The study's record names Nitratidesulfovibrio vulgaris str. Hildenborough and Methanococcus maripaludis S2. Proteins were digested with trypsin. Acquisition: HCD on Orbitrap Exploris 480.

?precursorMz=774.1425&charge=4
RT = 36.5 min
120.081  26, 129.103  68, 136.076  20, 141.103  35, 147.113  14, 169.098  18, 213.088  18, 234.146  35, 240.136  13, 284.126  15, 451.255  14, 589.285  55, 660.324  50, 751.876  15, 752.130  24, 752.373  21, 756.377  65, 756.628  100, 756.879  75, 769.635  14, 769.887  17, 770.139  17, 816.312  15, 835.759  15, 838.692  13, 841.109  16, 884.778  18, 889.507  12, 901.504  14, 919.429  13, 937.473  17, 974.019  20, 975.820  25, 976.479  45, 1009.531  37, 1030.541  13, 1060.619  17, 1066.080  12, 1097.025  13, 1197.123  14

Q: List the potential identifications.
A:
  APDGTMQDFLAGENRYALLEKIAPEESK (99%)

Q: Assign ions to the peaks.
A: 147.113 = y1 | 234.146 = y2 | 589.285 = y5 | 660.324 = y6 | 901.504 = y8 | 451.255 = y8(2+) | 1030.541 = y9 | 974.019 = y17(2+) | 1009.531 = y18(2+) | 1066.080 = y19(2+) | 1197.123 = y21(2+) | 841.109 = y22(3+) | 884.778 = y23(3+) | 937.473 = y25(3+) | 975.820 = y26(3+) | 169.098 = b2 | 284.126 = b3 | 1097.025 = b20(2+) | 835.759 = b23(3+) | 129.103 = y1-18 | 756.377 = y7-17 | 141.103 = a2 | 769.635 = parent-18(4+) | 769.887 = parent-17(4+) | 213.088 = int. PD | 120.081 = immonium F | 136.076 = immonium Y | 770.139 = parent-17(4+) M+1

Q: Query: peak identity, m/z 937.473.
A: Assignment for m/z 937.473: y25(3+), i.e. the last 25 residues (GTMQDFLAGENRYALLEKIAPEESK), charge 3+.

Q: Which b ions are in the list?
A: b2, b3, b20 and b23.

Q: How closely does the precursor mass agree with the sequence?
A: The theoretical m/z is 774.1354, which gives an error of +9.2 ppm.